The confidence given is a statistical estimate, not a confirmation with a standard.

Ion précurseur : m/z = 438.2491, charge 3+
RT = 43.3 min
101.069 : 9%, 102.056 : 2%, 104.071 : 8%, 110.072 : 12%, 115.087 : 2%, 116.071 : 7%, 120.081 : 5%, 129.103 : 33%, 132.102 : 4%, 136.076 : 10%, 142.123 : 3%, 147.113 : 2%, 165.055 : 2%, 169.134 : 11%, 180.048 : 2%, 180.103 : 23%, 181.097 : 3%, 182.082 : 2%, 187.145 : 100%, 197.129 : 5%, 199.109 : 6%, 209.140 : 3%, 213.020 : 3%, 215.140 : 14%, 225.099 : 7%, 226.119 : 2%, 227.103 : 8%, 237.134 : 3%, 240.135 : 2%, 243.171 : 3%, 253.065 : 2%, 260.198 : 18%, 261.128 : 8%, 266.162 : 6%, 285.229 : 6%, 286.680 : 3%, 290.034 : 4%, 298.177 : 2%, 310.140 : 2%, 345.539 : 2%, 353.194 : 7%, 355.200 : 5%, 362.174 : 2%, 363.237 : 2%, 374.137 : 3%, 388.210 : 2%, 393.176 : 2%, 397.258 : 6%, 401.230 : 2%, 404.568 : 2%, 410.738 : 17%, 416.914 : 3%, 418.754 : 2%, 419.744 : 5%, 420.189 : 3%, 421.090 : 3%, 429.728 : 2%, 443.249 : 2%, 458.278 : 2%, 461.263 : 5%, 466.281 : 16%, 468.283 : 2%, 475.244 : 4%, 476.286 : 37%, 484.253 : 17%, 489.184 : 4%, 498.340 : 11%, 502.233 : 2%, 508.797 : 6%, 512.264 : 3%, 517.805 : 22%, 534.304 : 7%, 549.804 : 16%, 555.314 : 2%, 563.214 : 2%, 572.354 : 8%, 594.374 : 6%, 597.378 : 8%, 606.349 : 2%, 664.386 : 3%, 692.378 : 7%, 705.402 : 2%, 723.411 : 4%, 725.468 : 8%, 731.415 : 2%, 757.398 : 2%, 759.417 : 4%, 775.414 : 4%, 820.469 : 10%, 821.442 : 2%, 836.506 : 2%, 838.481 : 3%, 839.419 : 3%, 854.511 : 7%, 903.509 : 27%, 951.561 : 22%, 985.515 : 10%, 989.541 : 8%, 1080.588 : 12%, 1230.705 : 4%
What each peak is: y1 +L (132.10); y2 +K (260.20); y3 +H (397.26); y5 +LS (597.38); y6 +K (725.47); y6 2+ (363.24); y7 +E (854.51); y8 +P (951.56); y8 2+ (476.29); y9 2+ +M[Oxidation] (549.80); y10 2+ +L (606.35); y10 3+ (404.57); b2 +TL (215.14); b3 +M[Oxidation] (362.17); y2-NH3 (243.17); y4-H2O (466.28); y7-H2O (836.51); y7-H2O 2+ (418.75); y9-H2O (1080.59); y9-CH4SO 2+ (517.81); b2-H2O (197.13); b3-CH4SO (298.18); b9-CH4SO (989.54); a2 (187.15); parent-CH4SO 3+ (416.91); internal SHK (353.19); internal PEK (355.20); internal M[Oxidation]PE (374.14); internal PEKL (468.28); internal M[Oxidation]PEK (502.23); internal PEKLS (555.31); internal PEKLSH (692.38); immonium E (102.06); immonium H (110.07)
Suggested sequence: TLM[Oxidation]PEKLSHKL [99%]
Modifications: oxidation on M3; Elemental formula: C58H101N15O17S; Intensity explained: 49%; Cleavages seen: 9 of 10; From protein: Small ribosomal subunit protein uS7m (MRPS7, Q9Y2R9); Organism: Homo sapiens; Order not fixed by the main ion series: L7-S8

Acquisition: This sample is of Homo sapiens origin. Sample conditions: extract: MHC class I immunoprecipitated peptides. Enzyme field: none; sample not digested. Spectrometer: orbitrap.